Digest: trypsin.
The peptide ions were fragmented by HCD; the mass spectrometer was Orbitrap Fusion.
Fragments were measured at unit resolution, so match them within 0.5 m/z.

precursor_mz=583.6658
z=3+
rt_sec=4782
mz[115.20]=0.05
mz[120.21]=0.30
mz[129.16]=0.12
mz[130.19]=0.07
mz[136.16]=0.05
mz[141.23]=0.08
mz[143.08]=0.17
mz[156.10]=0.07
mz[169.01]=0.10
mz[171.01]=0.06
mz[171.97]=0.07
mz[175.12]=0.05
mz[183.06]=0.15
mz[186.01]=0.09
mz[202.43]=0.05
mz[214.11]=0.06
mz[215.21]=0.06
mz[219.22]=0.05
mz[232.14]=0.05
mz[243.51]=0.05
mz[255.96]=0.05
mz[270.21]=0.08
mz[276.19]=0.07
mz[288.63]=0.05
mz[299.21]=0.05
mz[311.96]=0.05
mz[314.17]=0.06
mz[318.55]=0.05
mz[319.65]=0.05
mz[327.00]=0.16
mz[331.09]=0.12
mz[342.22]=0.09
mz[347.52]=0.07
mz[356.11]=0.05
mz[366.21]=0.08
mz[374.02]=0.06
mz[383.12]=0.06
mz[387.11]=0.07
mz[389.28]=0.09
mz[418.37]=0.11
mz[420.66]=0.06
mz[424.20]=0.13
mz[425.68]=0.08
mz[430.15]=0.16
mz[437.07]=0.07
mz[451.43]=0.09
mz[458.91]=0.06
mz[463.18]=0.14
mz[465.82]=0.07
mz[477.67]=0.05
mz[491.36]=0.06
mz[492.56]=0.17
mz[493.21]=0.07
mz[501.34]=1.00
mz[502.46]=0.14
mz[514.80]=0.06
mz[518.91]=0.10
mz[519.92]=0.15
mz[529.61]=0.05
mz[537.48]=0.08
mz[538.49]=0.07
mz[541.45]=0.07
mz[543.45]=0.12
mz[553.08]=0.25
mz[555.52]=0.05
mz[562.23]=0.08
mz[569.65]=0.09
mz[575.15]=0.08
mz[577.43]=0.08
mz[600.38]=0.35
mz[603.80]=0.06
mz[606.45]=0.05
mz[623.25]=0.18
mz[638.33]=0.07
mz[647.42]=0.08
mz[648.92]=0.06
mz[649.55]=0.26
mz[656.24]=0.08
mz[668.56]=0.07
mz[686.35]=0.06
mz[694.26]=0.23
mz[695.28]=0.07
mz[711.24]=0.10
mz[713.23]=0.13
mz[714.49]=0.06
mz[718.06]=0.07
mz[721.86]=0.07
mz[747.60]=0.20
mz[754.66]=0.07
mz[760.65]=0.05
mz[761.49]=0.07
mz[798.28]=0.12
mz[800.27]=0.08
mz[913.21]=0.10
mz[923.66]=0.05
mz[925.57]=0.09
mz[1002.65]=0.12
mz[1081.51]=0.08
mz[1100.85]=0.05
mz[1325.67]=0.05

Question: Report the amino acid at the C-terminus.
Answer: Arginine (R)

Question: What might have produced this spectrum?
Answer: GLDLHIPAGQFVAVVGR (prob. 99%)

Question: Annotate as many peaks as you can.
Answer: imm F 120.21, a_2 143.08, b_2 171.01, y_1 175.12, y_2-H2O 214.11, y_2 232.14, y_3-NH3 314.17, y_3 331.09, y_4 430.15, y_5 501.34, y_6 600.38, b_6 649.55, y_7 747.60, b_10 1002.65